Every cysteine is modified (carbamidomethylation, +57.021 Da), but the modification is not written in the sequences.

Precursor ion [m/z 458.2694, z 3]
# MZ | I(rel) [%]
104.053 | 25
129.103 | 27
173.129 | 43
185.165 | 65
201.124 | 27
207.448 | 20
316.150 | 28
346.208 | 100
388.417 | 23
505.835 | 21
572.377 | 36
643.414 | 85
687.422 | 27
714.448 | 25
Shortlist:
1. VLSLDMAALLAGAK, very likely
Theoretical neutral mass: 1371.7796 Da | Error: +4.9 ppm | Backbone bonds with an ion: 4 of 13 | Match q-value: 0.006 | Residues whose order the peaks leave open: V1-M6, A11-K14
Labelled peaks: 346.208 = y4, 572.377 = y6, 643.414 = y7, 714.448 = y8, 129.103 = y1-H2O, 201.124 = y2-NH3, 185.165 = a2, 316.150 = int SLD, 104.053 = imm(M)

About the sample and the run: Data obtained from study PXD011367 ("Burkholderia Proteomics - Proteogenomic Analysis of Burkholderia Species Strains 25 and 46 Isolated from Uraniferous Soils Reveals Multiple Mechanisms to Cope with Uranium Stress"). Sample: Burkholderia sp. H5.7(2011). Conditions of this sample: strain: SRS-46; genome: SAMN08567954; material: cells; treatment: untreated (no uranium); dose: 0 µM uranium; time: 1 day; medium: 4 M medium with 0.04% yeast extract. The digestion used trypsin. The mass spectrometer used for acquisition was Q Exactive.